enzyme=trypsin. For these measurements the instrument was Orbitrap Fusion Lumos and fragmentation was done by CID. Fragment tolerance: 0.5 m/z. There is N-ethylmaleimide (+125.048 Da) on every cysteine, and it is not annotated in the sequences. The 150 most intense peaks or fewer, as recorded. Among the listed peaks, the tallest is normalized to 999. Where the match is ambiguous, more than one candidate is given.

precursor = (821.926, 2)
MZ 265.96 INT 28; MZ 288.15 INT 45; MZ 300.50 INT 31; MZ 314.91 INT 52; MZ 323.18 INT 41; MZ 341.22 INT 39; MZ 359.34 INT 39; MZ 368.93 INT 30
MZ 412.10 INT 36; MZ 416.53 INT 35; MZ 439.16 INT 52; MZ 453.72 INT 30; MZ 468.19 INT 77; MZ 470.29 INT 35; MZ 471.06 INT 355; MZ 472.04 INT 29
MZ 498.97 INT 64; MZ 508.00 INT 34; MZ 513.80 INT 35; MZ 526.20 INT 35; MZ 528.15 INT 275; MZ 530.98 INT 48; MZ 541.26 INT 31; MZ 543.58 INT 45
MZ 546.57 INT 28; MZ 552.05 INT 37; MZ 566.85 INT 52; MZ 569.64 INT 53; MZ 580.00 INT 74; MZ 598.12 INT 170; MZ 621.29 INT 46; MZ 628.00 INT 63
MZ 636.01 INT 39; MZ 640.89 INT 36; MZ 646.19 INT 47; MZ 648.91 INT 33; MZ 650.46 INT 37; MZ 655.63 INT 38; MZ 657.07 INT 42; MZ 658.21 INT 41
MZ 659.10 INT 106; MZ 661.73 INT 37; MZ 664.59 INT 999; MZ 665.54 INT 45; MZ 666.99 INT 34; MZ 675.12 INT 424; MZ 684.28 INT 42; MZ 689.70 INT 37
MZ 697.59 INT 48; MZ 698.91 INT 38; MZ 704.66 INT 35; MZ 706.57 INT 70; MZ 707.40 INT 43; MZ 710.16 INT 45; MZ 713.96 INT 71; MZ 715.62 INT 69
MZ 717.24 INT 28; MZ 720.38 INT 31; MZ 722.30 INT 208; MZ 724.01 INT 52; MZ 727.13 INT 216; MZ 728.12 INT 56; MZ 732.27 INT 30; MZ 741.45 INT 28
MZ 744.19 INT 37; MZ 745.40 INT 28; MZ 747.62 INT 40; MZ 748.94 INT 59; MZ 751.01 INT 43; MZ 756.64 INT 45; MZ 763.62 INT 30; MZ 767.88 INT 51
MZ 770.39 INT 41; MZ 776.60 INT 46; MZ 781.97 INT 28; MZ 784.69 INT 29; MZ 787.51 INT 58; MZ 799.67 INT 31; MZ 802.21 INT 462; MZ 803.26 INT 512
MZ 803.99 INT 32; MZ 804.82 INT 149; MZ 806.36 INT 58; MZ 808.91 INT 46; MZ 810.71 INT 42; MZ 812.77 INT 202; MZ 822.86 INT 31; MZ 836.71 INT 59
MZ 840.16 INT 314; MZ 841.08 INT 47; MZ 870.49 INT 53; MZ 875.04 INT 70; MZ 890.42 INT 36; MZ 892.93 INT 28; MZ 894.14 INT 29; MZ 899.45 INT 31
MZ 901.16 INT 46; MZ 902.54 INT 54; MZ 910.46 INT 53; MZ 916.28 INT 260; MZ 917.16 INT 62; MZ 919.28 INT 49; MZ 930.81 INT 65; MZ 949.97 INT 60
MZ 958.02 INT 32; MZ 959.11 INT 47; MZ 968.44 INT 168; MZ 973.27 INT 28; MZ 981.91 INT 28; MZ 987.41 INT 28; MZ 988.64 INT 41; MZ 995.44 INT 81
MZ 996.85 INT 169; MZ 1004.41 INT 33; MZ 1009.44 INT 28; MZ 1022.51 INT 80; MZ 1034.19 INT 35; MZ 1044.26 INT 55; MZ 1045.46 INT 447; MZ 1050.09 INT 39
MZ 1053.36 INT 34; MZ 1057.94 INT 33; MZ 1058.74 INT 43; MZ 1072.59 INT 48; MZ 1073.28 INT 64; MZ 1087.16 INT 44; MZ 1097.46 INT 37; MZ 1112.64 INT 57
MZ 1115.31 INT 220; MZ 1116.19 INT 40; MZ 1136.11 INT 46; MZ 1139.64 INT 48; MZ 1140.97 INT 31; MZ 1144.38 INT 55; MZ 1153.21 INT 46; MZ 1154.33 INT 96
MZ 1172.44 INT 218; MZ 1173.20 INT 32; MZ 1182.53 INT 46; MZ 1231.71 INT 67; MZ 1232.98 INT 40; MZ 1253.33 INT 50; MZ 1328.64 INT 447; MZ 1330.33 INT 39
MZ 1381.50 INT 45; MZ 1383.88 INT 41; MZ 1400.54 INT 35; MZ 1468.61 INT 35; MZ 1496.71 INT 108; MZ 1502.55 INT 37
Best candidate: GAADPSVEIQFGPNIK
Confidence: 0.99
Alternative assignments: none in contention
Modified residues: none; Chemical formula: C73H115N19O24
Fragment annotation:
314.91 → b4+
412.10 → b5+
471.06 → y4+
472.04 → y4+ M+1
498.97 → b6+
528.15 → y5+
598.12 → b7+
664.59 → y12++
675.12 → y6+
722.30 → y13++
727.13 → b8+
728.12 → b8+ M+1
803.26 → y7+
812.77 → prec-H2O++
840.16 → b9+
841.08 → b9+ M+1
916.28 → y8+
917.16 → y8+ M+1
968.44 → b10+
1045.46 → y9+
1097.46 → b11-H2O+
1115.31 → b11+
1116.19 → b11+ M+1
1154.33 → b12-H2O+
1172.44 → b12+
1328.64 → y12+
1496.71 → b15+